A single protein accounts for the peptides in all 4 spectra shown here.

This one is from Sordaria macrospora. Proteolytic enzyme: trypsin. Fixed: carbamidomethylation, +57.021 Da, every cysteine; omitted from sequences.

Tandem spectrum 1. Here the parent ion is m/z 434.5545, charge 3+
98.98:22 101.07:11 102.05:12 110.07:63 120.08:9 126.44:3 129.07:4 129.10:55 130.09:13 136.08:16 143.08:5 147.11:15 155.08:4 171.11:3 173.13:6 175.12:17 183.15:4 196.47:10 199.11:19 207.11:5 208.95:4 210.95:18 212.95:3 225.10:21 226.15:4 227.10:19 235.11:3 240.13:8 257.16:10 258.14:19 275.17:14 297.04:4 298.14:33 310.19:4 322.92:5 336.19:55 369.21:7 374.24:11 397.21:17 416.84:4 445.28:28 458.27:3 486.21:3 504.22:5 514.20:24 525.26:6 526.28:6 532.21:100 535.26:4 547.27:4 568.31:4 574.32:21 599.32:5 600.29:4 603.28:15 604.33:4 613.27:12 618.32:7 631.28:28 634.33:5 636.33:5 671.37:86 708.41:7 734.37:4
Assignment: HSSYGVPEAVQK
Estimated confidence: very high, 99%
Other candidates: none
Identified fragments:
  101.07 immonium Q
  102.05 immonium E
  110.07 immonium H
  129.10 y1-H2O
  130.09 y1-NH3
  136.08 immonium Y
  147.11 y1
  171.11 int. AV
  199.11 int. PE-CO
  225.10 b2
  227.10 int. PE
  257.16 y2-H2O
  258.14 y2-NH3
  275.17 y2
  298.14 int. PEA
  336.19 y6 2+
  374.24 y3
  397.21 int. VPEA
  445.28 y4
  504.22 a5
  514.20 b5-H2O
  525.26 int. PEAVQ
  532.21 b5
  574.32 y5
  603.28 a6
  613.27 b6-H2O
  631.28 b6
  671.37 y6

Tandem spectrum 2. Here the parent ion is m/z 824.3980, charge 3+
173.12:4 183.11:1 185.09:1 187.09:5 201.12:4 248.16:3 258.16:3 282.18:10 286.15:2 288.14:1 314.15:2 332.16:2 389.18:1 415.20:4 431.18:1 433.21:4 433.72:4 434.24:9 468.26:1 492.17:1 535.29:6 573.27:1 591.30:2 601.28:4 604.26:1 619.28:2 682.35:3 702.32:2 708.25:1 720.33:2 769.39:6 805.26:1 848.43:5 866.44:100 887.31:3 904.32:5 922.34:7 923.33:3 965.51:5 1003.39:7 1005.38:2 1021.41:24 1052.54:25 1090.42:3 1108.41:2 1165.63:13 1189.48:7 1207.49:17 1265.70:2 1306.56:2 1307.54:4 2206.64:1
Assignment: VTDDFNDDVWVLSVPSFTWTK
Estimated confidence: very high, 99%
Other candidates: none
Identified fragments:
  183.11 b2-H2O
  185.09 int. PS
  201.12 b2
  248.16 y2
  258.16 int. VW-CO
  286.15 int. VW
  288.14 int. TW
  314.15 int. PSF-H2O
  332.16 int. PSF
  431.18 b4
  433.21 int. PSFT
  433.72 y7 2+
  434.24 y3
  492.17 int. DDFN
  535.29 y4
  619.28 int. PSFTW
  682.35 y5
  720.33 int. PSFTWT
  769.39 y6
  848.43 y7-H2O
  866.44 y7
  904.32 b8-H2O
  922.34 b8
  965.51 y8
  1021.41 b9
  1052.54 y9
  1165.63 y10
  1189.48 b10-H2O
  1207.49 b10
  1306.56 b11

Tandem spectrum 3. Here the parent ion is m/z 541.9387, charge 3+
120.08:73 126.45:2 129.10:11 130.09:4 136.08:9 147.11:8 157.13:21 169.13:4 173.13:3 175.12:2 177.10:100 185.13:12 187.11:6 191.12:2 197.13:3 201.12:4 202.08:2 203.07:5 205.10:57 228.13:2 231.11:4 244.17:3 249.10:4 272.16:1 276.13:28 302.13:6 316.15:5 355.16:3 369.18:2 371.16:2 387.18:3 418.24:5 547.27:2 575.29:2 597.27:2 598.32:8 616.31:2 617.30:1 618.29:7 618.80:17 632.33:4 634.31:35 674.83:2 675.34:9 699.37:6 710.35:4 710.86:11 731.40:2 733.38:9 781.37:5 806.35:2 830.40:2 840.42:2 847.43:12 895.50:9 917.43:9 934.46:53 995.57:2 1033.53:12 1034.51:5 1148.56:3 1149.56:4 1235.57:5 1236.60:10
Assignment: GFALSDVSNVSERDK
Estimated confidence: very high, 99%
Other candidates: none
Identified fragments:
  120.08 immonium F
  129.10 y1-H2O
  130.09 y1-NH3
  147.11 y1
  157.13 int. AL-CO
  173.13 int. LS-CO
  177.10 a2
  185.13 int. AL
  187.11 int. VS
  201.12 int. LS
  202.08 int. SN
  203.07 int. SD
  205.10 b2
  272.16 int. ALS
  276.13 b3
  302.13 int. SDV
  316.15 int. LSD
  418.24 y3
  547.27 y4
  616.31 y5-H2O
  618.29 y11 2+
  634.31 y5
  674.83 y12 2+
  710.35 y13 2+
  733.38 y6
  830.40 y7-NH3
  847.43 y7
  917.43 y8-NH3
  934.46 y8
  1033.53 y9
  1148.56 y10
  1149.56 y10 isotope
  1235.57 y11

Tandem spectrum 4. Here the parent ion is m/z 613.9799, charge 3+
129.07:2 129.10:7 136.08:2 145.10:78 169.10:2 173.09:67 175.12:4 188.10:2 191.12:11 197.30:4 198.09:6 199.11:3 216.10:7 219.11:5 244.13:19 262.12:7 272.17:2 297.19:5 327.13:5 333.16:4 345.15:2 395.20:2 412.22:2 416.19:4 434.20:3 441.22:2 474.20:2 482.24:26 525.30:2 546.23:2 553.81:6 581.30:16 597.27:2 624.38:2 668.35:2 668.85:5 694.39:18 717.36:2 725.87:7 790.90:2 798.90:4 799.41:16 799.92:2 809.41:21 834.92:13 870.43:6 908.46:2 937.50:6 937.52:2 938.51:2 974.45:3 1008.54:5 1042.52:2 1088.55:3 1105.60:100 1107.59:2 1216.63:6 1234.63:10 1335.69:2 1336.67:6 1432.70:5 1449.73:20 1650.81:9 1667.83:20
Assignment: TAAFNTEPAKDLVSGYR
Estimated confidence: very high, 99%
Other candidates: none
Identified fragments:
  136.08 immonium Y
  145.10 a2
  169.10 int. PA
  173.09 b2
  175.12 y1
  188.10 int. NT-CO
  191.12 int. AF-CO
  198.09 int. NT-H2O
  216.10 int. NT
  219.11 int. AF
  244.13 b3
  262.12 int. FN
  297.19 int. PAK
  333.16 int. AFN
  395.20 y3
  412.22 int. PAKD
  434.20 int. AFNT
  482.24 y4
  525.30 int. PAKDL
  581.30 y5
  668.35 y12 2+
  694.39 y6
  798.90 y14 2+
  809.41 y7
  937.52 y8
  1008.54 y9
  1105.60 y10
  1216.63 y11-H2O
  1234.63 y11
  1335.69 y12
  1432.70 y13-NH3
  1449.73 y13
  1650.81 y15-NH3
  1667.83 y15

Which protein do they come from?
Uncharacterized protein (SMACR_09267, A0A8S8ZEP6).

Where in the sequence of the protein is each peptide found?
TAAFNTEPAKDLVSGYR (139-155), VTDDFNDDVWVLSVPSFTWTK (362-382), HSSYGVPEAVQK (445-456), GFALSDVSNVSERDK (759-773).

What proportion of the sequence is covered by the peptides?
65 of 919 residues (7%).